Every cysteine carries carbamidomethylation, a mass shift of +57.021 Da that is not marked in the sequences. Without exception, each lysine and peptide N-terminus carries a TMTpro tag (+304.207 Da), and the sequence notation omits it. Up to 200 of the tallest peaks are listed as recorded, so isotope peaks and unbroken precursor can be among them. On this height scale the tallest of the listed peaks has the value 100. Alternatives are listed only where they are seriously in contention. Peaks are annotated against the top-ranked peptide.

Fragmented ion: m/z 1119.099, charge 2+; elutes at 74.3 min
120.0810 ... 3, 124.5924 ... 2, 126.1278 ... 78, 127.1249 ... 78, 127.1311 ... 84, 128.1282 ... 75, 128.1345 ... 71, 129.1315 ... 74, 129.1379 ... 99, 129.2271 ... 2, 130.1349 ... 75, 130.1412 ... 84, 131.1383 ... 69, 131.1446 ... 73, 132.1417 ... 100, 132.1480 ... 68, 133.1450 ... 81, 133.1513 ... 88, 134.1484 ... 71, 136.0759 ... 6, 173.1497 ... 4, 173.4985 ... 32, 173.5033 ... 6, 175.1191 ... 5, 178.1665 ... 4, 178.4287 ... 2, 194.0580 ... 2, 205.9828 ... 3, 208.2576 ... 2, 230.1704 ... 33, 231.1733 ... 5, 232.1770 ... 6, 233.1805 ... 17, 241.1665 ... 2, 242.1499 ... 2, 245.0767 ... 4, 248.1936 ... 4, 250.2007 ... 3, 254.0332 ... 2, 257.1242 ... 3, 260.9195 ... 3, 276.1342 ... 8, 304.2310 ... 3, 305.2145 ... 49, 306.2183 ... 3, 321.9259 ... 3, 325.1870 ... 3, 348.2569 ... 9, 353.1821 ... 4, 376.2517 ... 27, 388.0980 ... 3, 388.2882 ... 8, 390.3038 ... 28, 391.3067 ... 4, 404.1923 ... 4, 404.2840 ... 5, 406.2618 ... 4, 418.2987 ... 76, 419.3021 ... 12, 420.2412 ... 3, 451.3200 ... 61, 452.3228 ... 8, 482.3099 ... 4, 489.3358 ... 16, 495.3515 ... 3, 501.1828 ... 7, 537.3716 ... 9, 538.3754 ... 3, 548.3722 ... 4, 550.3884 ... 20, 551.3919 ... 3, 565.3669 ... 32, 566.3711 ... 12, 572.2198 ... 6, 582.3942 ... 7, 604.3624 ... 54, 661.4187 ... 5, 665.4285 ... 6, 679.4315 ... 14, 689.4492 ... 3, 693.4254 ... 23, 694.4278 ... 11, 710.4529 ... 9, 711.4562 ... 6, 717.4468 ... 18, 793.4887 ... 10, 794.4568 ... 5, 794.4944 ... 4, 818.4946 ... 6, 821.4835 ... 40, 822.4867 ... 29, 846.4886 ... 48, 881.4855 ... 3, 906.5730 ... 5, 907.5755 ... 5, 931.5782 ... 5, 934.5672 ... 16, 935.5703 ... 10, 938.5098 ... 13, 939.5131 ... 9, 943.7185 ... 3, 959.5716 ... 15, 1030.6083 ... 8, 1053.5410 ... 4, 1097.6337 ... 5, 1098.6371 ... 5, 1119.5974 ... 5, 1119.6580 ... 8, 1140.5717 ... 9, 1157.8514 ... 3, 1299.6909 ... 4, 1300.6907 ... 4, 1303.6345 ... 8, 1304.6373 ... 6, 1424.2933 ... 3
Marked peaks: 120.0810 is immonium F, 126.1278 is reporter ion, 127.1249 is reporter ion, 127.1311 is reporter ion, 128.1282 is reporter ion, 128.1345 is reporter ion, 129.1315 is reporter ion, 129.1379 is reporter ion, 130.1349 is reporter ion, 130.1412 is reporter ion, 131.1383 is reporter ion, 131.1446 is reporter ion, 132.1417 is reporter ion, 132.1480 is reporter ion, 133.1450 is reporter ion, 133.1513 is reporter ion, 134.1484 is reporter ion, 136.0759 is immonium Y, 242.1499 is internal QI, 245.0767 is internal DE, 257.1242 is internal QQ, 276.1342 is internal FQ, 305.2145 is cleaved tag, 306.2183 is cleaved tag iso1, 390.3038 is a1, 391.3067 is a1 iso1, 404.1923 is internal FQQ, 418.2987 is b1, 419.3021 is b1 iso1, 451.3200 is y1, 452.3228 is y1 iso1, 537.3716 is a2, 538.3754 is a2 iso1, 550.3884 is y2, 551.3919 is y2 iso1, 565.3669 is b2, 566.3711 is b2 iso1, 661.4187 is y3-H2O, 665.4285 is a3, 679.4315 is y3, 693.4254 is b3, 694.4278 is b3 iso1, 793.4887 is a4, 794.4568 is y4, 794.4944 is a4 iso1, 821.4835 is b4, 822.4867 is b4 iso1, 881.4855 is y5, 906.5730 is a5, 907.5755 is a5 iso1, 934.5672 is b5, 935.5703 is b5 iso1, 938.5098 is y6, 939.5131 is y6 iso1, 1053.5410 is y7, 1097.6337 is b6, 1098.6371 is b6 iso1, 1140.5717 is y8, 1299.6909 is b8, 1300.6907 is b8 iso1, 1303.6345 is y9, 1304.6373 is y9 iso1
Best hit: LFQQIYSDGSDEVK - 0.99
PTMs: only the fixed ones
Formula: C88[13C]14H159N19[15N]4O32
Theoretical neutral mass: 2236.1873 Da
Matched intensity: 81%
Cleavages seen: 13 of 13
From protein: Protein SGT1 homolog (Sugt1, B0BN85)
Observed mass: 2236.183 Da

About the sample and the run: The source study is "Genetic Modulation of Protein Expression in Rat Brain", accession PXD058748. The sample was sourced from Rattus norvegicus. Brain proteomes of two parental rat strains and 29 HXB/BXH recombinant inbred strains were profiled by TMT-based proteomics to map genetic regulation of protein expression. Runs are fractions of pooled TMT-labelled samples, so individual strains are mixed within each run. Conditions of this sample: material: whole brain. The peptides come from proteins digested with trypsin. Spectra were recorded on Orbitrap Fusion using HCD fragmentation.